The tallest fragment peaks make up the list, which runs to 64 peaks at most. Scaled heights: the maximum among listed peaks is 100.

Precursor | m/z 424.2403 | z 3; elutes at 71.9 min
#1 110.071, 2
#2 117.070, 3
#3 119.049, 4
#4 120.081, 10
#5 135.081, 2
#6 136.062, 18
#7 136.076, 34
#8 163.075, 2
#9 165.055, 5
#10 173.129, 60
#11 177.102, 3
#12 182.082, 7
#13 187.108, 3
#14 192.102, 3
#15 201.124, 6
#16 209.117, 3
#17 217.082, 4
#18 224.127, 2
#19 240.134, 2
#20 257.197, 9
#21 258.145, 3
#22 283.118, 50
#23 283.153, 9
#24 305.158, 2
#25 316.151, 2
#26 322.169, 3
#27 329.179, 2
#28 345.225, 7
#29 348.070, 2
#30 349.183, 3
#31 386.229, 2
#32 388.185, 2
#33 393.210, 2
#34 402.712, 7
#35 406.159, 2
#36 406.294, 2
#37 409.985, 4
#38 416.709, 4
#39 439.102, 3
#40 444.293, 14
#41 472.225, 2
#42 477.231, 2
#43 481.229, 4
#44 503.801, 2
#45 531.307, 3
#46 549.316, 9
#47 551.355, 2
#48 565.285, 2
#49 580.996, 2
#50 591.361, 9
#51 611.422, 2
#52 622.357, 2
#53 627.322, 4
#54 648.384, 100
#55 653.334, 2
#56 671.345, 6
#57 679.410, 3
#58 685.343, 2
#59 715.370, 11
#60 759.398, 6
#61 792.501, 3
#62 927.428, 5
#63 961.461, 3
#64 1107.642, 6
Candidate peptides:
#1 YTDVLQKIKY - 90%
Calculated mass: 1269.6969 Da
Mass error: +1.7 ppm
Bonds covered: 6 of 9
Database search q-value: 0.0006
Protein: Epidermal growth factor receptor kinase substrate 8-like protein 1 (EPS8L1, Q8TE68)
Residues: 316-325
Species: Homo sapiens
Annotation: y1 at 182.082, y4 at 551.355, y5 at 679.410, y6 at 792.501, y8 2+ at 503.801, y9 at 1107.642, Y immonium at 136.076

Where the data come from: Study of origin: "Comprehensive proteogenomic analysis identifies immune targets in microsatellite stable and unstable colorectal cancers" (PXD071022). Sample organism: Homo sapiens. The sample: material: primary tumor tissue (colon); clinical group: colorectal adenocarcinoma; extract: HLA class I peptides (W6/32 immunoprecipitation). Measurement was carried out with no protease digestion. Acquired on Orbitrap Ascend.